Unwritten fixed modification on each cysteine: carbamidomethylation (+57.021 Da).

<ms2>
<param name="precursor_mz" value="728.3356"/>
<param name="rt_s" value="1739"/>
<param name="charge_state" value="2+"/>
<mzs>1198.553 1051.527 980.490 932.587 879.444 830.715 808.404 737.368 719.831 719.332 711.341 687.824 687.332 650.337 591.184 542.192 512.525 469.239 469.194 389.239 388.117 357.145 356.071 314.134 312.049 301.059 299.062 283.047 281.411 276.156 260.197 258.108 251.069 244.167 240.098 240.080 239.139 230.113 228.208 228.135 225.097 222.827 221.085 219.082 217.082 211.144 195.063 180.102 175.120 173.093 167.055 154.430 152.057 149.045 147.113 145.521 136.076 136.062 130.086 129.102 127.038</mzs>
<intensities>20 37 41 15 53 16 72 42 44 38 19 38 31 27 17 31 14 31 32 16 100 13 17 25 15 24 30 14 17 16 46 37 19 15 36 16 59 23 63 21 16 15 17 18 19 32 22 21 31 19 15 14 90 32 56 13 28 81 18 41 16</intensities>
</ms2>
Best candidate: QEM[Oxidation]ATAASSSSLEK, 99%
PTMs: oxidation on M3; Elemental formula: C57H98N16O26S; Theoretical neutral mass: 1454.6559 Da; Precursor mass error: +0.5 ppm; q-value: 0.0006; Neutral mass: 1454.657 Da; Termini: one end was not made by the enzyme
Peak annotations: 388.117 (b3-NH3), 808.404 (y8), 147.113 (y1), 879.444 (y9), 719.831 (parent-NH3^2+), 737.368 (y7), 129.102 (y1-H2O), 980.490 (y10), 719.332 (parent-H2O^2+), 258.108 (b2), 1051.527 (y11), 240.098 (b2-H2O), 650.337 (y6), 230.113 (a2), 1198.553 (y12), 130.086 (y1-NH3), 276.156 (y2), 389.239 (y3)

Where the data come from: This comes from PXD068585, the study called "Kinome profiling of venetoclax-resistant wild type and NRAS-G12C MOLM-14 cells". Species sampled: Homo sapiens. The sample: strain: MOLM-14; material: cells; genotype: NRAS G12C; extract: multiplexed kinase inhibitor bead enrichment. The protein sample was treated with trypsin for digestion. Acquired on Q Exactive HF with HCD.